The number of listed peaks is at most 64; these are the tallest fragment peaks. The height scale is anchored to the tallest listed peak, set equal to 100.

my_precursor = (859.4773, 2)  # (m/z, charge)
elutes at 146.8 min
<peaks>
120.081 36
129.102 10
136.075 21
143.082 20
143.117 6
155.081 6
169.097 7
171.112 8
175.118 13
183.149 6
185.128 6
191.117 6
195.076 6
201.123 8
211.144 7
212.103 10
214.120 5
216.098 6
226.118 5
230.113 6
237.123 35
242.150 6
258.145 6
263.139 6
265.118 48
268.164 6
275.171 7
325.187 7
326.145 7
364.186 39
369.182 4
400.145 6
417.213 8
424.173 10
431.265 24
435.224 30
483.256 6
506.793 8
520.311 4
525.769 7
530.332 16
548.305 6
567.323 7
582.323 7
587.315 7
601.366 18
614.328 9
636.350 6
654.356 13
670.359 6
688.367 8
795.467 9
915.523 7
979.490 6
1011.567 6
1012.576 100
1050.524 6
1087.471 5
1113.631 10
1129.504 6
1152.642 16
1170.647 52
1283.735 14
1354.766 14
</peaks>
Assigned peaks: 275.171 (y2 +QK); 431.265 (y4 +GV); 530.332 (y5 +V); 601.366 (y6 +A); 915.523 (y10); 1012.576 (y11 +P); 506.793 (y11 2+); 1113.631 (y12 +T); 1170.647 (y13 +G); 1283.735 (y14 +L); 1354.766 (y15 +A); 265.118 (b2 +TY); 364.186 (b3 +V); 435.224 (b4 +A); 548.305 (b5 +L); 129.102 (y1-H2O); 258.145 (y2-NH3); 1152.642 (y13-H2O); 417.213 (b4-H2O); 587.315 (b6-H2O); 688.367 (b7-H2O); 237.123 (a2); 520.311 (a5); 143.117 (VA-CO internal); 155.081 (PG internal); 171.112 (VA internal); 185.128 (AL internal); 216.098 (GAS internal); 226.118 (PGA internal); 242.150 (ALG internal); 263.139 (YV internal); 483.256 (PGASVA internal); 136.075 (Y immonium)
Suggested sequence: TYVALGTPGASVAVGVQK
Reliability: almost certain
PTMs: none
Chemical formula: C77H128N20O24
Mass error: -0.6 ppm
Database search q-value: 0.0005
Precursor neutral mass: 1716.940 Da
Order not fixed by the main ion series: T1-Y2, G9-V12, G15-V16, Q17-K18

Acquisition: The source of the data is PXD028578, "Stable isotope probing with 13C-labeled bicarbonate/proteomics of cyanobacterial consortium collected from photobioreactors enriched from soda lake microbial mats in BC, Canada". The origin of the sample is Phormidium sp. OSCR. Recorded for this sample: material: cell pellet; treatment: 13C-bicarbonate (2% 13C); setting: stirred photobioreactor, 16:8 h light:dark. Proteins were subjected to digestion with trypsin. MS/MS on Q Exactive, fragmentation by HCD.